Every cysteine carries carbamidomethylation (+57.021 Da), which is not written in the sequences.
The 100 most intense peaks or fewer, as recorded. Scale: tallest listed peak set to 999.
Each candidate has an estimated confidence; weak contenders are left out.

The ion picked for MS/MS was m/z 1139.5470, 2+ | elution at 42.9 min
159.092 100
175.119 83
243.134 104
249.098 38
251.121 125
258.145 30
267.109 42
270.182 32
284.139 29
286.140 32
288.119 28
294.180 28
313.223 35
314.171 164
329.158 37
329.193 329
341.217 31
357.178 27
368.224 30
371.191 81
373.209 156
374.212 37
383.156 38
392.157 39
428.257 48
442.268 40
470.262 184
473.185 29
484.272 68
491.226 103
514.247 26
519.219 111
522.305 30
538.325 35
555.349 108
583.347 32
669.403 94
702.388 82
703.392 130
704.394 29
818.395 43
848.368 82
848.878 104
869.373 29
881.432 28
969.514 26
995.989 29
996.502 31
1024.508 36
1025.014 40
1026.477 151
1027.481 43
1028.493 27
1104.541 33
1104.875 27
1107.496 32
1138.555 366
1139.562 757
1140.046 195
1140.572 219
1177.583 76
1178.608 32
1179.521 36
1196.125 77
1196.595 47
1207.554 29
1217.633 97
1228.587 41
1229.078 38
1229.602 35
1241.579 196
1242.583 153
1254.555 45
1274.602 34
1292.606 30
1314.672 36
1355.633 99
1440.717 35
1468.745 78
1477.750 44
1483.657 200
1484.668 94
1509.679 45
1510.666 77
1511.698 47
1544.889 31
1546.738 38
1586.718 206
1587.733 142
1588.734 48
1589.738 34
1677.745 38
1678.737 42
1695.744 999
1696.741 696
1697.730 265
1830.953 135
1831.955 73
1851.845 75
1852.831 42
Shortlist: {"LEALGVPDGATFCEDFQVPGR": "99%"}
Modified residues: only the fixed ones
Chemical formula: C100H152N26O33S
Calculated monoisotopic mass: 2277.0736 Da
Precursor error: +2.6 ppm
Explained intensity: 39%
Backbone bonds with an ion: 12 of 20
Protein's organism: Homo sapiens
Observed mass: 2277.079 Da
Residues the ladder does not order: L1-E2, P7-D8, G9-T11, C13-D15, F16-Q17, P19-G20
Ion assignments: 175.119 y1 | 243.134 b2 | 270.182 LGV internal | 314.171 b3 | 329.193 y3 | 341.217 ALGV internal | 371.191 EALG internal | 428.257 y4 | 484.272 b5 | 555.349 a6 | 583.347 b6 | 703.392 y6 | 704.394 y6 iso1 | 848.368 y15^2 | 1107.496 y9 | 1254.555 y10 | 1483.657 y13 | 1484.668 y13 iso1 | 1677.745 y15-H2O | 1678.737 y15-H2O iso1 | 1695.744 y15 | 1696.741 y15 iso1 | 1697.730 y15 iso2 | 1851.845 y17

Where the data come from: The sample was taken from Homo sapiens. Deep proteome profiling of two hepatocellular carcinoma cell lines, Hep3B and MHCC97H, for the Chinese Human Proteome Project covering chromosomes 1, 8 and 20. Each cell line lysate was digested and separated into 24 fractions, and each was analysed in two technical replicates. Conditions of this sample: run type: fraction series; strain: Hep3B; material: cells; health: hepatocellular carcinoma; method: Q Exactive, data-dependent LC-MS/MS; fraction: fraction 6. Spectra were acquired by HCD fragmentation.